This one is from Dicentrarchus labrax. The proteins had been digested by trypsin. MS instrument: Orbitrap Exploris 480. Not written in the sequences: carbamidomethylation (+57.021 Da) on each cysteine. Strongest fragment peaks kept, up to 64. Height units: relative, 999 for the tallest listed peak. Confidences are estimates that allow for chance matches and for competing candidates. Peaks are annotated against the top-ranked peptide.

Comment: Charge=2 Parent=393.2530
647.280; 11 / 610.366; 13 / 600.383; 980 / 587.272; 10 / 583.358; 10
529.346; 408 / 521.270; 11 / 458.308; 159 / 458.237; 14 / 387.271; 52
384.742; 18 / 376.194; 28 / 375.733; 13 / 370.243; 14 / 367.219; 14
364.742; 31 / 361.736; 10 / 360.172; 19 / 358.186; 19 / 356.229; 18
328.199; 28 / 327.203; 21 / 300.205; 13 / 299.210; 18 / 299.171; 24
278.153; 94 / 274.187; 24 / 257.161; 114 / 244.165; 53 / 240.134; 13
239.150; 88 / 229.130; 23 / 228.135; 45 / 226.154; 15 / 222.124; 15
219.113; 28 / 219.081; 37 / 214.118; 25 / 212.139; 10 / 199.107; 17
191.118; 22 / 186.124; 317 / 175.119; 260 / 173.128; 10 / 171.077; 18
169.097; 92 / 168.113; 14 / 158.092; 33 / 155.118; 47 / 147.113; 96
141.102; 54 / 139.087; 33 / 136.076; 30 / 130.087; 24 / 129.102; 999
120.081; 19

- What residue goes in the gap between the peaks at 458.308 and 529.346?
  That is a gap of 71.038, so it matches alanine (A) (residue mass 71.037).

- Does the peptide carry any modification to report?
  The answer is no.

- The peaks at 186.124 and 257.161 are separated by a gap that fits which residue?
  Taking the difference yields 71.037, in agreement with alanine (A), residue mass 71.037.

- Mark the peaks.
  y1 +R 175.12; y2 +V 274.19; y3 +I 387.27; y4 +A 458.31; y5 +A 529.35; y6 +A 600.38; y7++ +K 364.74; b2 +GK 186.12; b3 +A 257.16; b4 +A 328.20; y1-NH3 158.09; y3-NH3 370.24; y6-NH3 583.36; y7-NH3++ 356.23; b2-H2O 168.11; b2-NH3 169.10; b3-H2O 239.15; b3-NH3 240.13; b5-H2O++ 191.12; a4 300.21; precursor-NH3++ 384.74; internal AAA 214.12; internal AAAI 327.20

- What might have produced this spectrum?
  GKAAAIVR [99%]

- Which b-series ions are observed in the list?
  b2, b3 and b4.

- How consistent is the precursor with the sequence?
  By calculation the m/z is 393.2532, which means an error of -0.6 ppm.